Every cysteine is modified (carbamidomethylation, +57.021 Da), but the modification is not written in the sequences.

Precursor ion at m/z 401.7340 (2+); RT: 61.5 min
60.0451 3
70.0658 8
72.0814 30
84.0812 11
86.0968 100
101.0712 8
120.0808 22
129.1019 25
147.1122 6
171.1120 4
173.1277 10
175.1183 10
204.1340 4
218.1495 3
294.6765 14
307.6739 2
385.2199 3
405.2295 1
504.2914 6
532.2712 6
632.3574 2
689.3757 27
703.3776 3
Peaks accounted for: {"86.0968": "L/I immonium", "72.0814": "V immonium", "689.3757": "y6", "175.1183": "y1", "101.0712": "Q immonium", "504.2914": "y4", "171.1120": "b2", "632.3574": "y5", "405.2295": "y3"}
Best candidate: IGQVMVR
Reliability: confident
Cleavages seen: 5 of 6 | Taxon: Pseudomonas putida | Measured neutral mass: 801.453 Da | Residues the ladder does not order: M5-V6

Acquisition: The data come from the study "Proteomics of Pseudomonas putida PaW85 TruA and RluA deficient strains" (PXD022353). Sample source (organism): Pseudomonas putida KT2440. Conditions of this sample: strain: PaW85 (KT2440 isogenic); material: whole cells; genotype: truA deletion; medium: M9 glucose + casamino acids; time: mid-log phase. The digest was prepared with trypsin. Data acquired on LTQ Orbitrap XL.